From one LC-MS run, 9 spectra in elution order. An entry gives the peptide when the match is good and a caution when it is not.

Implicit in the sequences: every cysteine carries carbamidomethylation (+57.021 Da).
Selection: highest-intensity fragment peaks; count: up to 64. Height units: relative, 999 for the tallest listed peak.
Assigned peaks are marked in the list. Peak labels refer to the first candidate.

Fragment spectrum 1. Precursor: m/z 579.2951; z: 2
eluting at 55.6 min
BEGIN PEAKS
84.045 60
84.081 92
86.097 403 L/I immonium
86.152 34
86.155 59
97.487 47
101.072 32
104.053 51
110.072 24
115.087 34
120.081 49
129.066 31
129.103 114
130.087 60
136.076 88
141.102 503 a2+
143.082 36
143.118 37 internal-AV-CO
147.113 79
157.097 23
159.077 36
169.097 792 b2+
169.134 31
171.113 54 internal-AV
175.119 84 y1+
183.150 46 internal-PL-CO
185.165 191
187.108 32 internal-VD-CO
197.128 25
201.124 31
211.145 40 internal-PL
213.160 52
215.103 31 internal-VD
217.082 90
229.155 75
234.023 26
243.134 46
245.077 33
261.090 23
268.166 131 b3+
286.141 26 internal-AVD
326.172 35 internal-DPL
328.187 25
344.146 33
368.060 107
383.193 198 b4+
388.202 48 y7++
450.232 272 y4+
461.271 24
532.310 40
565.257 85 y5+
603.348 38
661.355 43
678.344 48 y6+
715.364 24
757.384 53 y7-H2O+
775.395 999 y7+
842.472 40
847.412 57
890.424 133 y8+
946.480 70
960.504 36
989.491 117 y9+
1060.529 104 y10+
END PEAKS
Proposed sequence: PAVDPLDSTSR
Confidence in the match: 99%
Formula: C48H80N14O19 | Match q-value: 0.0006

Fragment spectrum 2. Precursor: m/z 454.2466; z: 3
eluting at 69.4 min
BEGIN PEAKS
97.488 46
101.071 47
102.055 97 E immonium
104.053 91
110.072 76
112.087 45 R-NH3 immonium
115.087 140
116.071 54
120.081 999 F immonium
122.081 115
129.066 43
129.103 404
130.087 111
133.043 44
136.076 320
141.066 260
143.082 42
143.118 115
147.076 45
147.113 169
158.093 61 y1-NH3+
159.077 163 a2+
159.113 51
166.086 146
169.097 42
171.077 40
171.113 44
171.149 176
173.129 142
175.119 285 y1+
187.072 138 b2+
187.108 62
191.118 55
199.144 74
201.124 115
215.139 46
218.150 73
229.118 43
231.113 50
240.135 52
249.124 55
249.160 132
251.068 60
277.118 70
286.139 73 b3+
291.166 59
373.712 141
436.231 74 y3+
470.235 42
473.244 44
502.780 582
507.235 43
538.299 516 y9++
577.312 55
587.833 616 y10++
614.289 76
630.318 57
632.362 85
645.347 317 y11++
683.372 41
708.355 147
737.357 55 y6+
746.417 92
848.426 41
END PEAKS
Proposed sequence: ADVVPK(+14.02)TAENFR
Confidence in the match: 75%
Other candidates: ADVVPKTAE(+14.02)NFR, probability 5%

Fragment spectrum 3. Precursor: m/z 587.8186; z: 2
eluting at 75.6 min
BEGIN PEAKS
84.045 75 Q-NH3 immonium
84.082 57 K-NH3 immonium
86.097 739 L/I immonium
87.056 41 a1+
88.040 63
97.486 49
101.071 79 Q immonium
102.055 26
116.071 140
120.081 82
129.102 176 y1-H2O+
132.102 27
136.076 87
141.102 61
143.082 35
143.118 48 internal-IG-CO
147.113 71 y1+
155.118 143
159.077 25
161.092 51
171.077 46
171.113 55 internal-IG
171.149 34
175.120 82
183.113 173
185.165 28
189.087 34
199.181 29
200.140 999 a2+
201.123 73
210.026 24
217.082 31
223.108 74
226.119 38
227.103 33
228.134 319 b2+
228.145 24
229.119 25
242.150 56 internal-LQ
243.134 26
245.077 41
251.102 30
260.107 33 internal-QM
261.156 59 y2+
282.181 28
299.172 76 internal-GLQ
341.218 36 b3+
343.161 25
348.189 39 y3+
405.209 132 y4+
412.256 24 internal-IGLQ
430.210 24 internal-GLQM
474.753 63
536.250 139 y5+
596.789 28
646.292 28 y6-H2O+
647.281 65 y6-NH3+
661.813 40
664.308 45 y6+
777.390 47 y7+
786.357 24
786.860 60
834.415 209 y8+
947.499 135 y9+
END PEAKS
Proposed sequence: NIIGLQMGSNK
Confidence in the match: 99%
Formula: C49H87N15O16S | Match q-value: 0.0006

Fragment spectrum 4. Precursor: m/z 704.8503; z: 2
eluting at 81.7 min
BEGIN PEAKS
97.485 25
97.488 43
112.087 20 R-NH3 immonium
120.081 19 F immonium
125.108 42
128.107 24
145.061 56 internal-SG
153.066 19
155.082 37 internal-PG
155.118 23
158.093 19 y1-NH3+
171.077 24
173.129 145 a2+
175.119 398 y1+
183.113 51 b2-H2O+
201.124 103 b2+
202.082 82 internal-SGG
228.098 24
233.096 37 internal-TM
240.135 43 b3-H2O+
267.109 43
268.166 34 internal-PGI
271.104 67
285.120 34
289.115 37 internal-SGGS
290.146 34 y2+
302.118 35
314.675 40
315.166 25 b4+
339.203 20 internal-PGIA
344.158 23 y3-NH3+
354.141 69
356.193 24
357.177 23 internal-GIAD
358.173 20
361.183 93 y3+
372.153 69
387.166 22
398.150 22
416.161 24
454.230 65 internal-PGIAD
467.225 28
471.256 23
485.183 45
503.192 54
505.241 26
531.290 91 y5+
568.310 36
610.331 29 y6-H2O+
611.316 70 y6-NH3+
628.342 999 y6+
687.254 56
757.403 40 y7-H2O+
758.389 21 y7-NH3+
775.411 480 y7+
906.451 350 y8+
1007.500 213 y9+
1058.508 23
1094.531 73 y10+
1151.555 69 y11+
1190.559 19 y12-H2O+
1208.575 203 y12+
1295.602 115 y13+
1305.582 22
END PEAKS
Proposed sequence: LSGGSTMFPGIADR
Confidence in the match: 99%
Formula: C60H97N17O20S | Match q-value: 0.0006

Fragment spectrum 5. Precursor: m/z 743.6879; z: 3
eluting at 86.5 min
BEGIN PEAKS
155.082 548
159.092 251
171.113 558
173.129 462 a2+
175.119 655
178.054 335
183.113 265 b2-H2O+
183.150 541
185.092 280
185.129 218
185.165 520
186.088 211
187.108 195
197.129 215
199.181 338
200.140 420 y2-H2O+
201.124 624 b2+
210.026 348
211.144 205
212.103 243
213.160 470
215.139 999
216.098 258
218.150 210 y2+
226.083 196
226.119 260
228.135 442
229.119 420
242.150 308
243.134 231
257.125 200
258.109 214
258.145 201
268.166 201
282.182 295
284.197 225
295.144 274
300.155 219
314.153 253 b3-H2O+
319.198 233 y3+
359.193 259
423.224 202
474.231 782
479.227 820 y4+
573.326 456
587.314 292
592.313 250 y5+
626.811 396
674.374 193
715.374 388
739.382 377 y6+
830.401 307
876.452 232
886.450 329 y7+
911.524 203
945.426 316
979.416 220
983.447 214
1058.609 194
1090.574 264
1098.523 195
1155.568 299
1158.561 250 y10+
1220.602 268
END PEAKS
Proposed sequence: LSMANAGPNTNGSQFFICTAK
Confidence in the match: 45%
Other candidates: LSMANAGPNTNGSQFFLCTAK, probability 45%

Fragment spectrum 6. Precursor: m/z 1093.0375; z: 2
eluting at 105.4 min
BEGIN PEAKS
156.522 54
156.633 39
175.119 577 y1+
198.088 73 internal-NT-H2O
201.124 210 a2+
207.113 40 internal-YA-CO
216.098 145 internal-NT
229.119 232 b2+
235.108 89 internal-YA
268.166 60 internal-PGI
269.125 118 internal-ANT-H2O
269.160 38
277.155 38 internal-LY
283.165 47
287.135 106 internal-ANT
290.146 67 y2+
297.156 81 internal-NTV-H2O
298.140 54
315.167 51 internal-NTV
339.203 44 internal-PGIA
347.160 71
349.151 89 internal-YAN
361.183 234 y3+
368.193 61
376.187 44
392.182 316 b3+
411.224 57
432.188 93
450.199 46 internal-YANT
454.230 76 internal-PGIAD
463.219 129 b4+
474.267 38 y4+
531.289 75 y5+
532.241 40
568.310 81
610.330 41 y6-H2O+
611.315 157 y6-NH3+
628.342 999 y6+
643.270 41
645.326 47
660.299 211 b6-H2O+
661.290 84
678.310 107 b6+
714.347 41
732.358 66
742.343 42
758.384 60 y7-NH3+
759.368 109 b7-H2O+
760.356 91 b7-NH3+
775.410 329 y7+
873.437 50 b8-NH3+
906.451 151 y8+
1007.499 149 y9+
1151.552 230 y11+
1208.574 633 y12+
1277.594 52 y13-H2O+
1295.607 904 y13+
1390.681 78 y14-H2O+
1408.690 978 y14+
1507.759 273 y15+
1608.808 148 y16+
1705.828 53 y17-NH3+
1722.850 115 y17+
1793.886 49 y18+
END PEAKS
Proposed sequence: DLYANTVLSGGSTMFPGIADR
Confidence in the match: 75%
Other candidates: DLYANTVLSGGTSMFPGIADR, probability 20%

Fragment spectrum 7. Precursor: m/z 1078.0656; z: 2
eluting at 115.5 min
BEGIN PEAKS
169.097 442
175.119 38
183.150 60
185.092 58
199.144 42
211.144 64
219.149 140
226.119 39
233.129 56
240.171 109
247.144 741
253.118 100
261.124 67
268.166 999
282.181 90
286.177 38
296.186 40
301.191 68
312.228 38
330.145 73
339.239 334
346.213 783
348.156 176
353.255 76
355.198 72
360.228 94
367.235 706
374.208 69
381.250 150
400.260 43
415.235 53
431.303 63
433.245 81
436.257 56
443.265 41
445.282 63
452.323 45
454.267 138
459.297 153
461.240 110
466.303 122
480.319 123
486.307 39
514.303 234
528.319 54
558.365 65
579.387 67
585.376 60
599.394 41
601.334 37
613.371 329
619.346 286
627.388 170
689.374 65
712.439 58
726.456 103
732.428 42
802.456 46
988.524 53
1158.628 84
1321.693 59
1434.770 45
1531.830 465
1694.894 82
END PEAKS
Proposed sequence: no peptide assigned

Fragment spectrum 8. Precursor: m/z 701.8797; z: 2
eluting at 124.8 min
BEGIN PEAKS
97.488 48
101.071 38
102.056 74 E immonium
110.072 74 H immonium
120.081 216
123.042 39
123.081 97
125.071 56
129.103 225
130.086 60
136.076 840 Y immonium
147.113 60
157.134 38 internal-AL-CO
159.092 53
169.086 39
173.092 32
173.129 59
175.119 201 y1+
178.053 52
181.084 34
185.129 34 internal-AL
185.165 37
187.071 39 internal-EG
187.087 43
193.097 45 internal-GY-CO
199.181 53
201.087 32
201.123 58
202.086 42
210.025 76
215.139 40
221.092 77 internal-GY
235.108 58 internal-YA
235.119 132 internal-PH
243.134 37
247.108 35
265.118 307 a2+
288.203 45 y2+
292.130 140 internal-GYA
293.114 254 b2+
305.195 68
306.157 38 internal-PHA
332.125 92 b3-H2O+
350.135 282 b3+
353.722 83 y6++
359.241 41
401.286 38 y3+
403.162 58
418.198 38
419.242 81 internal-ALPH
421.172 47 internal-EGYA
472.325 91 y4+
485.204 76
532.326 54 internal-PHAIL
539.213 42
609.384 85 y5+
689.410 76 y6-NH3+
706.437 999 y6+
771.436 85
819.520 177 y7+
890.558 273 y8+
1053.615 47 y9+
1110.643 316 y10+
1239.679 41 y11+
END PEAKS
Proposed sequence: YEGYALPHAILR
Confidence in the match: 50%
Other candidates: YEGYALPHAIIR, probability 50%

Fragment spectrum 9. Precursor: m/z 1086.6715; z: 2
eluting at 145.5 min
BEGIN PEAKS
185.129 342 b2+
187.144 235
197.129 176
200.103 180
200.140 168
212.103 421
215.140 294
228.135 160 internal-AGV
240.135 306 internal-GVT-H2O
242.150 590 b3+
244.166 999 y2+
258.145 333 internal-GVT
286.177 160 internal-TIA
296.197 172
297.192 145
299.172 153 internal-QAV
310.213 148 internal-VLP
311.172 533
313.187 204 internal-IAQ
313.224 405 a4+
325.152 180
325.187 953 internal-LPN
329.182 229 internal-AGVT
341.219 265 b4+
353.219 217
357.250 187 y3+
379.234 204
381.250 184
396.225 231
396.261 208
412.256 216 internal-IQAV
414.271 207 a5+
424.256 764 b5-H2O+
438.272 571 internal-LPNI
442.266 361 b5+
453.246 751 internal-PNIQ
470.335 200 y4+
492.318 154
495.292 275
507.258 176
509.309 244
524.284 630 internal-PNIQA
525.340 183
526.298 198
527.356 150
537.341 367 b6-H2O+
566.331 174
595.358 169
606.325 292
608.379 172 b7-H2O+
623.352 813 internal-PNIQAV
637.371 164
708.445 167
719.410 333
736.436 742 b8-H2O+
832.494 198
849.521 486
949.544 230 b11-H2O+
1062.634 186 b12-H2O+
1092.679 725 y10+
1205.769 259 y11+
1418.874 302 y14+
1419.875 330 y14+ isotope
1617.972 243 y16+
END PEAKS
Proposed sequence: LAGVTIAQGGVLPNIQAVLLPK
Confidence in the match: 90%
Formula: C100H174N26O27 | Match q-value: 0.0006

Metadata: The study asks how coral proteomes relate to susceptibility to thermal bleaching. Colonies of Montipora capitata were split in half; one half was heated to 30°C to induce bleaching while the other stayed at ambient 25°C, and samples were taken before bleaching and at time points through recovery. The sample: organism: Montipora capitata; material: coral tissue and skeletal matrix. Digest: trypsin. The peptide ions were fragmented by HCD; the mass spectrometer was Q Exactive.